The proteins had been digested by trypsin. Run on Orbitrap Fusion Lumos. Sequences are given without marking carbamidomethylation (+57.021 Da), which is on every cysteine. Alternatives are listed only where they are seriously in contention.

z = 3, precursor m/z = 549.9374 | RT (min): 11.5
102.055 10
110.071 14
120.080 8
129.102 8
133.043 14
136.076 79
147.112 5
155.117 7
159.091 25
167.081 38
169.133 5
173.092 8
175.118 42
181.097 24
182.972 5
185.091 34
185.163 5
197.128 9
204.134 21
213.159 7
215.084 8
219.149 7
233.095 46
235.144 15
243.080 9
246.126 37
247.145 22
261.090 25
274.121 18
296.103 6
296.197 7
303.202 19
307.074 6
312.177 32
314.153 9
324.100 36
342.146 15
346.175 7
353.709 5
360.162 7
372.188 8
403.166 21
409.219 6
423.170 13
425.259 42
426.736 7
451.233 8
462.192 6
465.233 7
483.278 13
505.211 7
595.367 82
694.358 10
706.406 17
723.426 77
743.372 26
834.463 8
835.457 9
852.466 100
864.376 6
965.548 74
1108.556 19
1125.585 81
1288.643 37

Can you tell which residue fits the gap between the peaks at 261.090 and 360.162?
Gap 99.072: valine (V), residue mass 99.068.

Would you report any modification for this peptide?
No, nothing to report.

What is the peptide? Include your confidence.
EMVYCLEQGLIHR
Confidence in the match: confident
Other contenders: none found

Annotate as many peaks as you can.
ion	m/z
y1	175.118
y2	312.177
y3	425.259
y5	595.367
y6	723.426
y7	852.466
y7^2+	426.736
y8	965.548
y8^2+	483.278
y9	1125.585
y10	1288.643
y11^2+	694.358
b2	261.090
b3	360.162
y6-17	706.406
y7-18	834.463
y9-17	1108.556
b2-18	243.080
b3-18	342.146
b4-18	505.211
a1	102.055
a2	233.095
int(CL-28)	246.126
int(CL)	274.121
int(YC)	324.100
int(CLE)	403.166
int(VYC)	423.170
imm. H	110.071
imm. C(cam)	133.043
imm. Y	136.076

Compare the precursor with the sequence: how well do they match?
The calculated m/z equals 549.9376; accordingly, the error equals -0.3 ppm.

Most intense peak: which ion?
The m/z 852.466 peak is y7, meaning the last 7 residues (EQGLIHR), charge 1+.